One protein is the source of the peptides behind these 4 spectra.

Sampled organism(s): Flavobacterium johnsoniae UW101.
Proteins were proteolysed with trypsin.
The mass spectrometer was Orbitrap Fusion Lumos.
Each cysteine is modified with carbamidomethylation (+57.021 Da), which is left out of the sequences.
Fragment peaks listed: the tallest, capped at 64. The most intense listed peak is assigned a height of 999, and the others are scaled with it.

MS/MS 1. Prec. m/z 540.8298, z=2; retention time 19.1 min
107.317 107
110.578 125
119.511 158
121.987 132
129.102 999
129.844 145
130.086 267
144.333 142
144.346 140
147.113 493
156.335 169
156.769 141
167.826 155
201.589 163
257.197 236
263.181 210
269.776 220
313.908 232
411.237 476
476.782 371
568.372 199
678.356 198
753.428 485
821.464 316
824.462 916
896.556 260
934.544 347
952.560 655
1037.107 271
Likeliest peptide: KKAHENLLK
How sure: 99%
Interpreted peaks: 147.113 (y1) | 753.428 (y6) | 824.462 (y7) | 952.560 (y8) | 476.782 (y8++) | 257.197 (b2) | 821.464 (b7) | 411.237 (b7++) | 934.544 (b8) | 129.102 (y1-H2O) | 130.086 (y1-NH3)

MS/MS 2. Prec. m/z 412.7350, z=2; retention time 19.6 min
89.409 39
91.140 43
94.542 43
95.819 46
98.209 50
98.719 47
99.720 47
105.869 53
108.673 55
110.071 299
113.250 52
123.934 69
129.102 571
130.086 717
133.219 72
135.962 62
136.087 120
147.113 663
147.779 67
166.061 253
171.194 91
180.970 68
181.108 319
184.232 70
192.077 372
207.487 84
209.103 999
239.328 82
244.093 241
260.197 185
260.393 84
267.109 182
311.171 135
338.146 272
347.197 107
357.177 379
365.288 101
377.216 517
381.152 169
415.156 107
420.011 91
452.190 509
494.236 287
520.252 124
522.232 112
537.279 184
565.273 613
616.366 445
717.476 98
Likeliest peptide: AHENLLK
How sure: 99%
Interpreted peaks: 147.113 (y1) | 260.197 (y2) | 616.366 (y5) | 377.216 (y6++) | 209.103 (b2) | 338.146 (b3) | 452.190 (b4) | 565.273 (b5) | 129.102 (y1-H2O) | 130.086 (y1-NH3) | 181.108 (a2) | 537.279 (a5) | 244.093 (int(EN)) | 267.109 (int(HE)) | 357.177 (int(ENL)) | 381.152 (int(HEN)) | 494.236 (int(HENL)) | 110.071 (immonium H)

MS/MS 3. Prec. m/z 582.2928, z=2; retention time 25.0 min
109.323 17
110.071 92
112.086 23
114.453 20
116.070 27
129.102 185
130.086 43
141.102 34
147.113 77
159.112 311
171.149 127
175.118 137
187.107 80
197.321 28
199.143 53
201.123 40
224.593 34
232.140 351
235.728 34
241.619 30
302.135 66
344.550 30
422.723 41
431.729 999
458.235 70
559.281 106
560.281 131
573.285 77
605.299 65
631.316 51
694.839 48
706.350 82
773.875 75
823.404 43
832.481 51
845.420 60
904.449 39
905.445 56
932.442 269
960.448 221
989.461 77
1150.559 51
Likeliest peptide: SVDFRTPEGR
How sure: 99%
Interpreted peaks: 175.118 (y1) | 232.140 (y2) | 458.235 (y4) | 559.281 (y5) | 431.729 (y7++) | 187.107 (b2) | 302.135 (b3) | 605.299 (b5) | 706.350 (b6) | 932.442 (b8) | 989.461 (b9) | 845.420 (y7-NH3) | 422.723 (y7-H2O++) | 960.448 (y8-NH3) | 159.112 (a2) | 904.449 (a8) | 573.285 (p-H2O++) | 112.086 (immonium R-NH3)

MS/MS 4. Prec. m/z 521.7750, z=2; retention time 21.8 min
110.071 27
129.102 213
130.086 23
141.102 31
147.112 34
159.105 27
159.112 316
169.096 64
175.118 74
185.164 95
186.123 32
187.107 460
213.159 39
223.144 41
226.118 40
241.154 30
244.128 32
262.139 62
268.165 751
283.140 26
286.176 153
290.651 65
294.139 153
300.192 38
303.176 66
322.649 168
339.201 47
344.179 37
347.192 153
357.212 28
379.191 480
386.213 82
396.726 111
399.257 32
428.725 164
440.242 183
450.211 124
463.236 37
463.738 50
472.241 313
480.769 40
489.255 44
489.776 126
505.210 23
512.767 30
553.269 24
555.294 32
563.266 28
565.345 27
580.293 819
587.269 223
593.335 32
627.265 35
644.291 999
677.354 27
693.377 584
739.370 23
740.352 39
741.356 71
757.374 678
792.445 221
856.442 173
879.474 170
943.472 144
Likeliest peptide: VSVLGHM(ox)QR
How sure: 99%
Interpreted peaks: 175.118 (y1) | 303.176 (y2) | 450.211 (y3) | 587.269 (y4) | 294.139 (y4++) | 644.291 (y5) | 322.649 (y5++) | 757.374 (y6) | 379.191 (y6++) | 856.442 (y7) | 428.725 (y7++) | 943.472 (y8) | 472.241 (y8++) | 187.107 (b2) | 286.176 (b3) | 399.257 (b4) | 593.335 (b6) | 386.213 (y3-CH4SO) | 262.139 (y4-CH4SO++) | 580.293 (y5-CH4SO) | 627.265 (y5-NH3) | 290.651 (y5-CH4SO++) | 693.377 (y6-CH4SO) | 740.352 (y6-NH3) | 347.192 (y6-CH4SO++) | 792.445 (y7-CH4SO) | 396.726 (y7-CH4SO++) | 879.474 (y8-CH4SO) | 440.242 (y8-CH4SO++) | 463.236 (y8-H2O++) | 169.096 (b2-H2O) | 268.165 (b3-H2O) | 159.112 (a2) | 565.345 (a6) | 489.776 (p-CH4SO++) | 512.767 (p-H2O++) | 185.164 (int(VL-CO)) | 213.159 (int(VL)) | 300.192 (int(SVL)) | 357.212 (int(SVLG)) | 110.071 (immonium H)

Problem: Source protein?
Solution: ATP-dependent 6-phosphofructokinase (pfkA, A5FB25).

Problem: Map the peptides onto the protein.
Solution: SVDFRTPEGR (77-86), KKAHENLLK (87-95), AHENLLK (89-95), VSVLGHMQR (253-261).

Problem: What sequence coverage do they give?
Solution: Of 328 residues, they cover 28 (9%).